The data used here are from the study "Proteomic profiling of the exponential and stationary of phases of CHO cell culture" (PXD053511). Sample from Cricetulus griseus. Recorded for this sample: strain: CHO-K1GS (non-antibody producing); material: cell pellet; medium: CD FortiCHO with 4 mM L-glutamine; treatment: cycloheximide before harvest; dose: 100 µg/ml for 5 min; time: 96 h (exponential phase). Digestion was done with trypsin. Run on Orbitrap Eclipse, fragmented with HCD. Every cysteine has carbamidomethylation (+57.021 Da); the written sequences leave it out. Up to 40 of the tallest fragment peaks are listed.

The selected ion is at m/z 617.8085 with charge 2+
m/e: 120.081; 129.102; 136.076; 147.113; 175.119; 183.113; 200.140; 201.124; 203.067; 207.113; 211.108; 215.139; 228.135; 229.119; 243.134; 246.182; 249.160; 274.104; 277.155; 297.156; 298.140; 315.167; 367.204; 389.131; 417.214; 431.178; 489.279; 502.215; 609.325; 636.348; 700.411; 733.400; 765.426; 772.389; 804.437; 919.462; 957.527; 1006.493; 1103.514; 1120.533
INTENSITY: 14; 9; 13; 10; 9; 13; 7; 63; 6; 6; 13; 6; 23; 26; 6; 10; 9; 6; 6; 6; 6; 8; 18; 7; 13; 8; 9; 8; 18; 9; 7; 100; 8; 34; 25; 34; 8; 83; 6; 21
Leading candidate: DLSDAPFGSGIR
Reliability: 0.99
PTMs: none
Chemical formula: C53H83N15O19
Mass error: +2.8 ppm
Bond coverage: 7 of 11
Precursor neutral mass: 1233.602 Da
Stretches of unproven order: D1-L2, G8-I11
Peak annotations:
immonium F: 120.08
y1+: 175.12
a2+: 201.12
internal-SD: 203.07
b2-H2O+: 211.11
b2+: 229.12
internal-SDA: 274.10
b3-H2O+: 298.14
internal-GSGI: 315.17
y7++: 367.20
b4+: 431.18
y5+: 489.28
b5+: 502.22
y6+: 636.35
y7+: 733.40
y8+: 804.44
y9+: 919.46
y10+: 1006.49